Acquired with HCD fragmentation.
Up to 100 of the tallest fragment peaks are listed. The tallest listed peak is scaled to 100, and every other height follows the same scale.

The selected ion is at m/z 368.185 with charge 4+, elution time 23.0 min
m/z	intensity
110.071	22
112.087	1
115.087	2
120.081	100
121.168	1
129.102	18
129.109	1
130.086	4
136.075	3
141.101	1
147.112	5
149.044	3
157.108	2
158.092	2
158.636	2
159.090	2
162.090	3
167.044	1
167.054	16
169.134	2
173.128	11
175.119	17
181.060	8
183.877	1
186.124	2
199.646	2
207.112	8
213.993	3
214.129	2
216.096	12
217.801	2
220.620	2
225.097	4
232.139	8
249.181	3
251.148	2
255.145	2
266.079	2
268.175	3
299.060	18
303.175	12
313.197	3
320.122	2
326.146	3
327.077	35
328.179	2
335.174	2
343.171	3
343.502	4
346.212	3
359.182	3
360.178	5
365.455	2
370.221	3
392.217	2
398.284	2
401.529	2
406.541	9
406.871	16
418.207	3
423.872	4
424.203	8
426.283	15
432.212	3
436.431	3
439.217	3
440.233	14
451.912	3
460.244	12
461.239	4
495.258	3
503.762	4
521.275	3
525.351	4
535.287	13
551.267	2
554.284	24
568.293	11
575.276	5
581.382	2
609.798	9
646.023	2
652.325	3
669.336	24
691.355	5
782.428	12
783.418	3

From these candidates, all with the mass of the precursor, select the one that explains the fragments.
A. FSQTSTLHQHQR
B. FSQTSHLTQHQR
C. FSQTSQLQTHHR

The answer is FSQTSHLTQHQR, option B. The b and y ion matches total 8 for A, 11 for B and 4 for C.

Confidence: 99%
Interpreted peaks:
Imm-H 110.07
Imm-R-NH3 112.09
Imm-F 120.08
y(1)-H2O 157.11
y(1)-NH3 158.09
y(1) 175.12
a(2) 207.11
int SQ 216.10
y(3)^2 220.62
int SH 225.10
int HL 251.15
y(2) 303.18
int TSH 326.15
y(5)^2 335.17
y(3) 440.23
y(7)^2 460.24
y(8)^2 503.76
y(4)-NH3 551.27
y(9)^2 554.28
y(4) 568.29
b(10)-H2O^2 575.28
y(10)-NH3^2 609.80
y(5) 669.34
y(6) 782.43